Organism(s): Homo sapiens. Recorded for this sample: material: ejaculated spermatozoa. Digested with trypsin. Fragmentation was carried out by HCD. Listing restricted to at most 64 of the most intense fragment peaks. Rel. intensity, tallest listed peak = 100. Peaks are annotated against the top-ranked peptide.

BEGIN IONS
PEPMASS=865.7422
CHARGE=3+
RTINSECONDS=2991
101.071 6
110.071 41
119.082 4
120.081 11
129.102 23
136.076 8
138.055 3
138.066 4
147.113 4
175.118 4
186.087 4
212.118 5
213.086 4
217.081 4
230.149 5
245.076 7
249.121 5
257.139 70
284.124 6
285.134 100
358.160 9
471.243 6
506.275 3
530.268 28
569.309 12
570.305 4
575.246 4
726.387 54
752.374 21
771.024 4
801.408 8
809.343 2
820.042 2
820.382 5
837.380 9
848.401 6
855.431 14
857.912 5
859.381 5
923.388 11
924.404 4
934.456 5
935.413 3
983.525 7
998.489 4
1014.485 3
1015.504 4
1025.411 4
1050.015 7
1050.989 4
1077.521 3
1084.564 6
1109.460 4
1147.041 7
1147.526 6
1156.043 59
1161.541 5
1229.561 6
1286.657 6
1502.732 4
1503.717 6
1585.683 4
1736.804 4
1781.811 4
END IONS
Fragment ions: {"175.118": "y1", "530.268": "y5", "726.387": "y7", "855.431": "y8", "983.525": "y9", "1084.564": "y10", "1286.657": "y12", "1502.732": "y14", "1014.485": "y18++", "1050.015": "y19++", "1156.043": "y21++", "285.134": "b2", "859.381": "b7", "935.413": "b16++", "1147.041": "y21-H2O++", "1147.526": "y21-NH3++", "257.139": "a2", "213.086": "internal PD", "217.081": "internal TD", "230.149": "internal TK", "249.121": "internal FT", "284.124": "internal PDA", "575.246": "internal PDAYQ", "101.071": "immonium Q", "110.071": "immonium H", "120.081": "immonium F", "136.076": "immonium Y"}
Candidate: HFPDAYQSFTDTTTKEPVPNSGR
Match probability: 0.99
Could also be: none
Molecular formula: C114H167N31O39
Precursor error: +0.4 ppm
Share of listed intensity explained: 68%
Cleavages seen: 12 of 22
Protein match: Spermatogenesis-associated protein 45 (SPATA45, Q537H7)
Residues: 50-72
Organism: Homo sapiens
Precursor neutral mass: 2594.205 Da
Residues the ladder does not order: H1-F2, P3-D4, Y6-Q7, S8-F9, T10-D11, P17-V18, P19-G22